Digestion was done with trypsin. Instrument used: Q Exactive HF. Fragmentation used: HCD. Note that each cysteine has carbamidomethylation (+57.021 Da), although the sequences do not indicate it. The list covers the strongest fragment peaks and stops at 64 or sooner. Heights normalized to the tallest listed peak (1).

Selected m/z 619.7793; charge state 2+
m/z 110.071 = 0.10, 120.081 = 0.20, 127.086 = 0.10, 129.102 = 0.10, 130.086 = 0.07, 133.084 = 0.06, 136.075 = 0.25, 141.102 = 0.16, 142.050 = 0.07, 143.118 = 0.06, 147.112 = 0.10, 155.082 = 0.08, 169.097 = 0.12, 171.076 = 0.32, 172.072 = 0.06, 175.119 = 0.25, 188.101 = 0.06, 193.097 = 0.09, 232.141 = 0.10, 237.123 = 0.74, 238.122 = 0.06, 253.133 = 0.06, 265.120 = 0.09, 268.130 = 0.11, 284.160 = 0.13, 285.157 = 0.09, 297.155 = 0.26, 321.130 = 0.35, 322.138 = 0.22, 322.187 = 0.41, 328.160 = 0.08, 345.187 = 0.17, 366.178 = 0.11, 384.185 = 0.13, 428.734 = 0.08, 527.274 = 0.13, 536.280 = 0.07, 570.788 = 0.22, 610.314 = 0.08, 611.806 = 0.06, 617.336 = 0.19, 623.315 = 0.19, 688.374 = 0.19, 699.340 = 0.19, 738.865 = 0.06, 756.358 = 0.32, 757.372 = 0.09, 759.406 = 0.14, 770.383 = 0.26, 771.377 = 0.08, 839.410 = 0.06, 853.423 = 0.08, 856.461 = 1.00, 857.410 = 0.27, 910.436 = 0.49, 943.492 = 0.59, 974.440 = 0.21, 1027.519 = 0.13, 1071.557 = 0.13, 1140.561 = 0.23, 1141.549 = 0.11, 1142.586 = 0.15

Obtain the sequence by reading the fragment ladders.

Converting the precursor at m/z 619.7793 (2+) to neutral mass gives 1237.544 Da.

y series, reading in from the C-terminus, initial value water plus a proton (19.018):
y1 175.119: +156.101 = R
y2 322.187: +147.068 = F
y4 536.280: +214.093 = a gap, perhaps D + V
y5 623.315: +87.035 = S
y6 770.383: +147.068 = F
y8 974.440: +204.057 = a gap, perhaps G + M(+15.99)
Delta mass, final y ion to intact peptide (MH+): 264.11 = a gap, perhaps T + Y

The b ladder begins at 1.007 (a proton) and is read from the N-terminus:
b2 265.120: +264.113 = a gap, perhaps T + Y
b3 322.138: +57.018 = G

From b 322.138, y 770.383 and the neutral mass: 147.04 = M(+15.99)

Result: (264.113 Da)GM[+15.9949]FS(214.093 Da)FR, incomplete where a mass is shown.

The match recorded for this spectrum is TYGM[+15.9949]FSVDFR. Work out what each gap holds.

264.113: TY, 264.111 by calculation
214.093: VD, 214.095 by calculation
Whole peptide: calculated 1237.544 Da, measured 1237.544.

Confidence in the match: 0.99
Fragment annotation:
237.123 a2
910.436 y8-CH4SO
322.187 y2
770.383 y6
175.119 y1
136.075 immonium Y
322.138 b3
974.440 y8
120.081 immonium F
623.315 y5
265.120 b2
853.423 y7-CH4SO
536.280 y4